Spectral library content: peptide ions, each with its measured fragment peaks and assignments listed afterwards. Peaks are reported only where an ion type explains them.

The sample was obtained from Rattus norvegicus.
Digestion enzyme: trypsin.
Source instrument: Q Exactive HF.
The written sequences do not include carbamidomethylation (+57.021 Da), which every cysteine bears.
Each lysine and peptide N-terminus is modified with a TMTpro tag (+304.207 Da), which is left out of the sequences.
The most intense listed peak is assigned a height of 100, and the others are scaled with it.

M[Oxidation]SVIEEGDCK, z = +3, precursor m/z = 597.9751
145.0607/1 "int. GD-CO"
173.0556/3 "int. GD"
215.1389/4 "int. IE-CO"
226.1636/2 "y1²⁺"
231.0975/4 "int. EE-CO"
241.0820/13 "int. EE-H2O"
243.1340/11 "int. IE"
248.0697/1 "int. DC-CO"
259.0924/7 "int. EE"
276.0648/3 "int. DC"
284.0877/6 "int. EGD-H2O"
302.0980/2 "int. EGD"
305.2144/14 "cleaved tag"
333.0865/2 "int. GDC"
363.6922/1 "y3²⁺"
372.1758/2 "int. IEE"
383.1978/1 "y4-H2O²⁺"
451.3199/74 "y1"
452.2497/24 "b1"
475.2834/9 "b2-CH4SO"
511.2870/7 "a2"
521.2712/21 "b2-H2O"
539.2817/48 "b2"
574.3517/19 "b3-CH4SO"
594.3238/8 "y2-NH3"
610.3526/67 "a3"
620.3395/19 "b3-H2O"
638.3502/100 "b3"
687.4358/17 "b4-CH4SO"
708.3644/2 "y3-H2O"
723.4390/5 "a4"
726.3774/17 "y3"
751.4341/43 "b4"
765.3886/4 "y4-H2O"
783.3986/36 "y4"
816.4782/17 "b5-CH4SO"
852.4822/2 "a5"
880.4763/24 "b5"
894.4302/8 "y5-H2O"
912.4412/16 "y5"
945.5221/5 "b6-CH4SO"
1009.5193/4 "b6"
1023.4729/6 "y6-H2O"
1041.4854/9 "y6"
1117.5691/4 "b8-CH4SO"
1154.5673/2 "y7"
Confidence in the match: 99%

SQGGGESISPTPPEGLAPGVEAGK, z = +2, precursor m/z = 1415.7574
305.2143/3 "cleaved tag"
324.1547/1 "int. PPE"
392.2462/5 "b1"
451.3192/6 "y1"
494.2605/2 "int. PPEGL"
508.3410/13 "y2"
520.3043/7 "b2"
565.2975/6 "int. PPEGLA"
577.3265/4 "b3"
579.3782/15 "y3"
634.3478/5 "b4"
690.4095/1 "y4-H2O"
691.3691/4 "b5"
708.4208/14 "y4"
792.4155/3 "a6"
807.4908/3 "y5"
820.4110/18 "b6"
864.5107/5 "y6"
879.4474/3 "a7"
889.4327/5 "b7-H2O"
907.4432/27 "b7"
943.5530/3 "y7-H2O"
961.5631/100 "y7"
992.5323/11 "a8"
1002.5157/12 "b8-H2O"
1014.5900/1 "y8-H2O"
1020.5276/40 "b8"
1032.6003/28 "y8"
1079.5651/5 "a9"
1089.5474/10 "b9-H2O"
1107.5594/46 "b9"
1145.6855/3 "y9"
1186.6034/1 "b10-H2O"
1202.7067/11 "y10"
1204.6111/2 "b10"
1277.6646/8 "a11"
1287.6484/8 "b11-H2O"
1305.6605/46 "b11"
1313.7374/2 "y11-H2O"
1331.7478/2 "y11"
1410.7944/2 "y12-H2O"
1428.8016/10 "y12"
1507.8455/3 "y13-H2O"
1525.8542/73 "y13"
1626.9032/3 "y14"
1628.8066/3 "b14"
1685.8344/2 "b15"
1723.9543/10 "y15"
1798.9150/5 "b16"
1810.9858/8 "y16"
1851.9373/1 "b17-H2O"
1869.9503/8 "b17"
2830.5120/21 "p"
Confidence in the match: 99%

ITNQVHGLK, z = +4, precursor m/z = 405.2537
110.0712/73 "imm H"
305.2144/24 "cleaved tag"
308.1715/3 "int. HGL"
342.1770/7 "int. NQV"
451.3198/54 "y1"
479.2362/2 "int. NQVH"
519.3463/4 "b2"
564.4036/23 "y2"
603.4147/2 "y3-H2O"
621.4252/90 "y3"
740.4731/5 "y4-H2O"
758.4843/100 "y4"
857.5527/12 "y5"
968.5836/7 "y6-NH3"
985.6120/2 "y6"
1082.6281/5 "y7-NH3"
1099.6539/11 "y7"
1182.6919/7 "y8-H2O"
Confidence in the match: 99%

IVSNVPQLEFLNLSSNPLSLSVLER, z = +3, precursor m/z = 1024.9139
120.0806/3 "imm F"
175.1187/7 "y1"
198.1234/2 "int. PQ-CO"
200.1391/1 "int. LN-CO"
226.1184/18 "int. PQ"
228.1340/3 "int. LN"
233.1646/1 "int. FL-CO"
243.1338/2 "int. LE"
261.1595/1 "int. FL"
304.1614/2 "y2"
339.2033/9 "int. PQL"
375.2025/2 "int. FLN"
390.2022/2 "int. LEF"
390.3033/2 "a1"
417.2453/5 "y3"
418.2981/7 "b1"
468.2449/20 "int. PQLE"
516.3143/3 "y4"
517.3666/7 "b2"
603.3459/10 "y5"
604.3984/3 "b3"
615.3155/6 "int. PQLEF"
690.4468/2 "a4"
700.4360/2 "b4-H2O"
716.4299/5 "y6"
718.4417/29 "b4"
728.4003/3 "int. PQLEFL"
789.5151/9 "a5"
803.4619/8 "y7"
817.5095/100 "b5"
914.5622/2 "b6"
916.5461/2 "y8"
996.5798/1 "y9-NH3"
1013.5986/29 "y9"
1042.6215/13 "b7"
1110.6127/1 "y10-NH3"
1127.6401/9 "y10"
1138.6814/1 "b8-NH3"
1155.7052/14 "b8"
1214.6733/15 "y11"
1267.7238/2 "b9-NH3"
1283.6940/1 "y12-H2O"
1284.7480/7 "b9"
1301.7056/29 "y12"
1396.7731/1 "y13-H2O"
1414.7900/8 "y13"
1431.8158/3 "b10"
1511.8085/3 "y14-NH3"
1528.8326/13 "y14"
1544.9015/1 "b11"
1624.8927/2 "y15-NH3"
1641.9167/4 "y15"
1754.0071/1 "b13-H2O"
1772.0272/9 "b13"
1788.9843/3 "y16"
1918.0265/1 "y17"
Confidence in the match: 99%